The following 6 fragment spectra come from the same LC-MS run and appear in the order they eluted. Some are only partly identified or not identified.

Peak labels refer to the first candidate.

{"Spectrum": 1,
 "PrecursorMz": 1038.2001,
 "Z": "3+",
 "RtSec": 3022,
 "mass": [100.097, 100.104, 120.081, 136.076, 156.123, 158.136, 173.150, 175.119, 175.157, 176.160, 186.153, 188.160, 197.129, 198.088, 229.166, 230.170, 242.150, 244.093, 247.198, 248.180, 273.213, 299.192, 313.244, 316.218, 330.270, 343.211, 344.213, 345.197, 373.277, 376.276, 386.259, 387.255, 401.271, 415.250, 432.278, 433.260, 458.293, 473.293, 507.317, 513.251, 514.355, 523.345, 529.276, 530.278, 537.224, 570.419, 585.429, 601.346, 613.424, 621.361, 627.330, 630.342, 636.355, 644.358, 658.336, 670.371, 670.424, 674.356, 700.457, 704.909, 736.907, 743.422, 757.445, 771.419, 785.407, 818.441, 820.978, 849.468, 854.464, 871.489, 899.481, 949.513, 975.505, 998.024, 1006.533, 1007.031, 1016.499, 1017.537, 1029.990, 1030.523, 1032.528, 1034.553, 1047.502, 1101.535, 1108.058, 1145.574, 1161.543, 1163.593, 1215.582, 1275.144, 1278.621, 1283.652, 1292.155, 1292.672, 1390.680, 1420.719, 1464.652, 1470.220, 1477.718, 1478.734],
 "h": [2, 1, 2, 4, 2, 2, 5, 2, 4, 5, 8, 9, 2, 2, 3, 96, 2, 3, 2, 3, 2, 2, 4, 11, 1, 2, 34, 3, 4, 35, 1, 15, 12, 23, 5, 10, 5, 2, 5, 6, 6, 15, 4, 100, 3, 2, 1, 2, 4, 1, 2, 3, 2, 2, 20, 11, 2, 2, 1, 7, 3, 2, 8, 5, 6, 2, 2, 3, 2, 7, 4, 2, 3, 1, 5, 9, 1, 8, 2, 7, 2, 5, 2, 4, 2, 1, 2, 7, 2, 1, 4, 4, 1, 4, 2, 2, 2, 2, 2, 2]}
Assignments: y1 at 376.276, y2 at 523.345, y4 at 757.445, y5 at 871.489, y6 at 1034.553, y7 at 1163.593, y8 at 1278.621, y9²⁺ at 818.441, y11²⁺ at 949.513, y12²⁺ at 1006.533, y17²⁺ at 1292.155, b1 at 344.213, b2 at 415.250, b3 at 530.278, b4 at 658.336, b5 at 771.419, b6 at 899.481, b8 at 1101.535, b9 at 1215.582, b11 at 1477.718, b13²⁺ at 975.505, y5-NH3 at 854.464, y7-H2O at 1145.574, y12-NH3²⁺ at 998.024, y17-NH3²⁺ at 1283.652, b3-NH3 at 513.251, a1 at 316.218, a2 at 387.255, a4 at 630.342, a5 at 743.422, precursor-NH3³⁺ at 1032.528, int(QI) at 242.150, int(N[Deamidated]Q) at 244.093, int(K[TMT6plex]D) at 473.293, int(YK[TMT6plex]D) at 636.355, Imm-F at 120.081, Imm-Y at 136.076, cleaved tag at 230.170, y12²⁺ M+1 at 1007.031
Top candidate: [TMT6plex]-NAN[Deamidated]QIQSDNVYK[TMT6plex]DEYNSFFK[TMT6plex]
Estimated probability: 99%

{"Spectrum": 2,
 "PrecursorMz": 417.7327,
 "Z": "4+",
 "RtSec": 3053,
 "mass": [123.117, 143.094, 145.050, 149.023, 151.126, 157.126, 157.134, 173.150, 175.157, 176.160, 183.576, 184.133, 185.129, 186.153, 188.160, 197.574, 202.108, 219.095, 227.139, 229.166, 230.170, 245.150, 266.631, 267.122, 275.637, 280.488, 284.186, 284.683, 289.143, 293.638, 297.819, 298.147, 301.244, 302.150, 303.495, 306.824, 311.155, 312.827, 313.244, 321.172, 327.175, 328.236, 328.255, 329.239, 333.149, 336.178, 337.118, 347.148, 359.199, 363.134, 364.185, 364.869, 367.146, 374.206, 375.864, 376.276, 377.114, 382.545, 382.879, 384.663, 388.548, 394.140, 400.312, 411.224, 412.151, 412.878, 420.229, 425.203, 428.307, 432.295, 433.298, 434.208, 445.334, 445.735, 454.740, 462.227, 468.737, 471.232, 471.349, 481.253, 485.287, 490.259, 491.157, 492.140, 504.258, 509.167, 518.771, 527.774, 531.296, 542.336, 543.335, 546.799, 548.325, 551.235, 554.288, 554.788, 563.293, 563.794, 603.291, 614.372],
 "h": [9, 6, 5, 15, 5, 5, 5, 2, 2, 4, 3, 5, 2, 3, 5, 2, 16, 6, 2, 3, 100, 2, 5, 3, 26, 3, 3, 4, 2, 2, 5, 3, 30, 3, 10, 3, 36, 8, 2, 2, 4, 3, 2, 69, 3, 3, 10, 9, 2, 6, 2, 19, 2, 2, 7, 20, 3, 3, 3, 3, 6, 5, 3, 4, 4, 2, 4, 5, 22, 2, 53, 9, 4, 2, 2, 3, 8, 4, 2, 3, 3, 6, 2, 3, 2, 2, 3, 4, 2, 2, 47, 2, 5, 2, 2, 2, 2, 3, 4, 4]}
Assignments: y1 at 376.276, y2 at 433.298, y3²⁺ at 293.638, y7²⁺ at 471.232, y8²⁺ at 527.774, y9²⁺ at 563.293, b1 at 329.239, b2 at 428.307, b3 at 543.335, b4 at 614.372, y6-NH3²⁺ at 434.208, y7-H2O²⁺ at 462.227, y8-H2O²⁺ at 518.771, y9-H2O²⁺ at 554.288, a1 at 301.244, a2 at 400.312, cleaved tag at 230.170, y9-H2O²⁺ M+1 at 554.788
Top candidate: [TMT6plex]-VVDALGNAIDGK[TMT6plex] with a calcium ion in place of two protons (+37.947 Da); the site is not settled
Estimated probability: 90%

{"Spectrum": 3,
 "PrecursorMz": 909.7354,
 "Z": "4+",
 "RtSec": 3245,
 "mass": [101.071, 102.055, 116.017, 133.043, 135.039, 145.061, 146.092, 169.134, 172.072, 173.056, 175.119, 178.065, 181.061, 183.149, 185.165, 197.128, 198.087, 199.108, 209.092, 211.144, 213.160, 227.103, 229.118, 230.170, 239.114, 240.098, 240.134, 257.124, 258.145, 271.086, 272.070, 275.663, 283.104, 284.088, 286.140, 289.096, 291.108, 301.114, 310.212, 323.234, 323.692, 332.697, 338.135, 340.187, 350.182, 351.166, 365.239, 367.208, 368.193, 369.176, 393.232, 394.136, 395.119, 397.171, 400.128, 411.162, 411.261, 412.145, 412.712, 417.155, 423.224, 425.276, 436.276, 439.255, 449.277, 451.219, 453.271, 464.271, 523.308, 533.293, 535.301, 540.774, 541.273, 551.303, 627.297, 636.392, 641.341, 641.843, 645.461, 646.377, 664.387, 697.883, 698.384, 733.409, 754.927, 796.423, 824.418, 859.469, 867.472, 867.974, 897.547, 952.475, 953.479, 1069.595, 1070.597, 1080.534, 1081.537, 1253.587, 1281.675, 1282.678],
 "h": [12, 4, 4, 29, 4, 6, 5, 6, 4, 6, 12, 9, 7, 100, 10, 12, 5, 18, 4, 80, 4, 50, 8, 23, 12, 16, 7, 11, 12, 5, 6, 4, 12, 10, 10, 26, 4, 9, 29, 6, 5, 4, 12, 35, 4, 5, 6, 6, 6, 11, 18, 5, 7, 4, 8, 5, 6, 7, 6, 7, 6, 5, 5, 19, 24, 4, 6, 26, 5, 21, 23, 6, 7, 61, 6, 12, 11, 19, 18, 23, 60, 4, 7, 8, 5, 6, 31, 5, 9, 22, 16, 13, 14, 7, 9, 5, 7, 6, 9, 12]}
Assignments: y1 at 175.119, y3 at 645.461, y3²⁺ at 323.234, y5 at 897.547, y5²⁺ at 449.277, y7 at 1069.595, y7²⁺ at 535.301, y9 at 1281.675, y9²⁺ at 641.341, y10²⁺ at 697.883, y13²⁺ at 867.472, b1 at 393.232, b2 at 464.271, b3 at 551.303, b4 at 664.387, b5 at 824.418, b6 at 952.475, b7 at 1080.534, b3-H2O at 533.293, b4-H2O at 646.377, a1 at 365.239, a2 at 436.276, a3 at 523.308, a4 at 636.392, a5 at 796.423, int(N[Deamidated]GI) at 286.140, int(QN[Deamidated]G) at 301.114, int(IVP) at 310.212, int(PEI) at 340.187, int(C[Carbamidomethyl]QQ) at 417.155, int(PIVE) at 439.255, int(PEIL) at 453.271, Imm-Q at 101.071, Imm-E at 102.055, Imm-C(cam) at 133.043, cleaved tag at 230.170, y10²⁺ M+1 at 698.384, b6 M+1 at 953.479, y7 M+1 at 1070.597, b7 M+1 at 1081.537, y9 M+1 at 1282.678
Top candidate: [TMT6plex]-YASIC[Carbamidomethyl]QQN[Deamidated]GIVPIVEPEILPDGDHDLK[TMT6plex]R
Estimated probability: 95%

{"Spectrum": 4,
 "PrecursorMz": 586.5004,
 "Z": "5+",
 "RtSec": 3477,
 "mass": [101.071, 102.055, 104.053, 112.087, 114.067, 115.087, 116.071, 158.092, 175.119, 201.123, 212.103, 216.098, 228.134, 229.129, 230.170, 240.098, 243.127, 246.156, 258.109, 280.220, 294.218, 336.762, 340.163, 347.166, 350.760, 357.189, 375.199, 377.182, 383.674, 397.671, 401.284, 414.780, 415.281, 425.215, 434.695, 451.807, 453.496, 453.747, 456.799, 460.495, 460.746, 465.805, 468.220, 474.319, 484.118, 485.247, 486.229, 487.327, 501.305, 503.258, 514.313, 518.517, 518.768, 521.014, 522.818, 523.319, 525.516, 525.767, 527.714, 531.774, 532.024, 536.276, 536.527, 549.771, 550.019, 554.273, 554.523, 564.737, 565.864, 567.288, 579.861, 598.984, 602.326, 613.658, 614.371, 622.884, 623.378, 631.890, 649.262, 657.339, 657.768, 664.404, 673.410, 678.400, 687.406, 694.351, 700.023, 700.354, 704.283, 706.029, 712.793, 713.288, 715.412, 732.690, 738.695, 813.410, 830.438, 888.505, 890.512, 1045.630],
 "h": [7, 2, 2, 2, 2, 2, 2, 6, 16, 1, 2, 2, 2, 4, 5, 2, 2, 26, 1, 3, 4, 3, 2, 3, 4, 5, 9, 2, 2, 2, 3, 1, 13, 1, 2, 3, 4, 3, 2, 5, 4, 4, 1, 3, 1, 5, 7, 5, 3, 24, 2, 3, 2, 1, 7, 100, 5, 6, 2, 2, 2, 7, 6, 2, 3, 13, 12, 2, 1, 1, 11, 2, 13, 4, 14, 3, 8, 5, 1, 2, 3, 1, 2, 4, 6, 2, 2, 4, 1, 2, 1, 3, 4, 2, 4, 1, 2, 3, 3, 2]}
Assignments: y1 at 175.119, y2 at 246.156, y3 at 375.199, y4 at 503.258, y5 at 602.326, y6 at 715.412, y7 at 830.438, y9²⁺ at 564.737, y11²⁺ at 657.768, b1²⁺ at 294.218, b2²⁺ at 350.760, b3²⁺ at 415.281, b4²⁺ at 465.805, b5 at 1045.630, b5²⁺ at 523.319, b6²⁺ at 579.861, b7²⁺ at 623.378, b8²⁺ at 687.406, y1-NH3 at 158.092, y2-NH3 at 229.129, y3-H2O at 357.189, y4-H2O at 485.247, y4-NH3 at 486.229, y4-H2O²⁺ at 243.127, y7-NH3 at 813.410, y11-NH3²⁺ at 649.262, y12-H2O²⁺ at 712.793, y12-NH3²⁺ at 713.288, b4-H2O²⁺ at 456.799, b5-H2O²⁺ at 514.313, b7-H2O²⁺ at 614.371, b8-H2O²⁺ at 678.400, int(IS) at 201.123, int(SQ) at 216.098, int(VQ) at 228.134, int(QE-H2O) at 240.098, int(QE) at 258.109, Imm-Q at 101.071, Imm-E at 102.055, Imm-M at 104.053, Imm-R-NH3 at 112.087, cleaved tag at 230.170
Top candidate: [TMT6plex]-K[TMT6plex]LETDISQIQGEMEDIVQEAR + a calcium ion in place of two protons (+37.947 Da) (site open)
Estimated probability: 90%

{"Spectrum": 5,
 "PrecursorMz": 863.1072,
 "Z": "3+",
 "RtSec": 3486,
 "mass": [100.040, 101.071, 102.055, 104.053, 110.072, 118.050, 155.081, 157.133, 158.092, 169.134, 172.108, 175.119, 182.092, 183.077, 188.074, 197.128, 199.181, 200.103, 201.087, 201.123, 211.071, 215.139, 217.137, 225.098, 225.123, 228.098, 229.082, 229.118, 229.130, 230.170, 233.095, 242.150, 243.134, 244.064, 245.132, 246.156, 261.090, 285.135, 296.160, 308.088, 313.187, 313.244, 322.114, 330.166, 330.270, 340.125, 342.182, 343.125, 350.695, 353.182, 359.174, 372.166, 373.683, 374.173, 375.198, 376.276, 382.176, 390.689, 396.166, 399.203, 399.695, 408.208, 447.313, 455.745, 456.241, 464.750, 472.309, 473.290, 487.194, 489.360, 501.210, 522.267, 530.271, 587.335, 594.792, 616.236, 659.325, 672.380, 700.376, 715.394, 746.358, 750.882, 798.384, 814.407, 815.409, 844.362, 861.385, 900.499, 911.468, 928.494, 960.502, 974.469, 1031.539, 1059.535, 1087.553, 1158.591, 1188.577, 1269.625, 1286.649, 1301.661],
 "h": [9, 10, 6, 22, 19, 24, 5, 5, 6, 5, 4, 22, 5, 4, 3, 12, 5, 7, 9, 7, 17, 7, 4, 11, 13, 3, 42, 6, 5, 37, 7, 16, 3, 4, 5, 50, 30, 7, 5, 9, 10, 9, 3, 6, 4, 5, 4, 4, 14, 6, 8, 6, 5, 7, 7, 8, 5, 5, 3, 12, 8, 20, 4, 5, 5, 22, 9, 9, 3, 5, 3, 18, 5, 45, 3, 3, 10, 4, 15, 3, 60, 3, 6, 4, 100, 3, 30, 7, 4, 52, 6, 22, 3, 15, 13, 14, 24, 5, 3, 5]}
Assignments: y1 at 175.119, y2 at 246.156, y3 at 375.198, y4 at 522.267, y5 at 659.325, y5²⁺ at 330.166, y6 at 746.358, y6²⁺ at 373.683, y7 at 861.385, y8 at 974.469, y9 at 1087.553, y10 at 1158.591, y11 at 1286.649, b3 at 700.376, b3²⁺ at 350.695, b4 at 815.409, b4²⁺ at 408.208, b5 at 928.494, b5²⁺ at 464.750, b6 at 1059.535, b6²⁺ at 530.271, b7 at 1188.577, b7²⁺ at 594.792, b8 at 1301.661, b10²⁺ at 750.882, y1-NH3 at 158.092, y2-NH3 at 229.130, y7-NH3 at 844.362, y11-NH3 at 1269.625, b3-NH3²⁺ at 342.182, b4-NH3 at 798.384, b4-H2O²⁺ at 399.203, b4-NH3²⁺ at 399.695, b5-NH3 at 911.468, b5-H2O²⁺ at 455.745, b5-NH3²⁺ at 456.241, a5 at 900.499, a6 at 1031.539, int(QA-CO) at 172.108, int(EA-H2O) at 183.077, int(QA) at 200.103, int(EA) at 201.087, int(DL-CO) at 201.123, int(EL-CO) at 215.139, int(LM-CO) at 217.137, int(SH) at 225.098, int(EL-H2O) at 225.123, int(DL) at 229.118, int(ME-CO) at 233.095, int(LQ) at 242.150, int(EL) at 243.134, int(LM) at 245.132, int(ME) at 261.090, int(HF) at 285.135, int(LQA) at 313.187, int(DSH-H2O) at 322.114, int(DSH) at 340.125, int(SHF) at 372.166, int(LME) at 374.173, int(DSHF) at 487.194, int(SHFE) at 501.210, Imm-Q at 101.071, Imm-E at 102.055, Imm-M at 104.053, Imm-H at 110.072, cleaved tag at 230.170
Top candidate: [TMT6plex]-QNK[Succinyl]DLMELQALIDSHFEAR
Estimated probability: 90%

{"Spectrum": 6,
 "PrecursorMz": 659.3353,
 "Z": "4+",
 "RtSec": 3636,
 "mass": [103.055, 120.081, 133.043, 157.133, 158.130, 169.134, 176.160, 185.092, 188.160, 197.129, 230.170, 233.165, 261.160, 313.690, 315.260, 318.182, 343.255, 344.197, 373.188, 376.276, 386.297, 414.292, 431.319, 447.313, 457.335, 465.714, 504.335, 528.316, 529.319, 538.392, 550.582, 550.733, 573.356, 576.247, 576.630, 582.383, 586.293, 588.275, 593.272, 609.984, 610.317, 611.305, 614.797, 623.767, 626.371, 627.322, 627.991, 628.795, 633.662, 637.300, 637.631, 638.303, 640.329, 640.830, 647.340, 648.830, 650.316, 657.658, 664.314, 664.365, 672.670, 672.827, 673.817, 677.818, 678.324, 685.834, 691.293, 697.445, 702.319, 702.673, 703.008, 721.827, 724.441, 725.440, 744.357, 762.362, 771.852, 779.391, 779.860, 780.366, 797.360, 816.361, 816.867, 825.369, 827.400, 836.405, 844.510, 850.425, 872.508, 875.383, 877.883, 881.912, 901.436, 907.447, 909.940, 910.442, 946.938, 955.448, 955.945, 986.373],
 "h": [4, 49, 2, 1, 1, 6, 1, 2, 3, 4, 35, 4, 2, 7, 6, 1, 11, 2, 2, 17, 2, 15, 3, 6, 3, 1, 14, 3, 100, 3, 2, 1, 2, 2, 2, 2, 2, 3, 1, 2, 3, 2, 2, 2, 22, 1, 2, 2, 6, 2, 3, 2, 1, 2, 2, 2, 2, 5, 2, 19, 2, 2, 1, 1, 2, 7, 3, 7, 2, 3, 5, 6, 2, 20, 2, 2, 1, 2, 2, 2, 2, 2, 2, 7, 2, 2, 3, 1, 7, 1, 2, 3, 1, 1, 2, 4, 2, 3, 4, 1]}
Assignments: no ion series assigned
Top candidate: not identified

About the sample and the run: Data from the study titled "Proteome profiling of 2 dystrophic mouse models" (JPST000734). Taxonomy: Mus musculus. Muscle cryosections lysed in SDS, filter-aided digestion with trypsin, TMT10plex labelling, IPG-IEF pH 3.7-4.9 peptide fractionation; nanoLC C18 with DMSO/formic acid gradient, Q Exactive data-dependent top-5 HCD. Sample details: strain: C57BL/6 background; material: tibialis anterior muscle; health: mixed: healthy and Duchenne muscular dystrophy models; multiplexed genotypes: wild type, mdx, mdx52 (3 mice each); fraction: IEF fraction 23. Digested with trypsin. The instrument was Q Exactive, and the fragmentation method was HCD.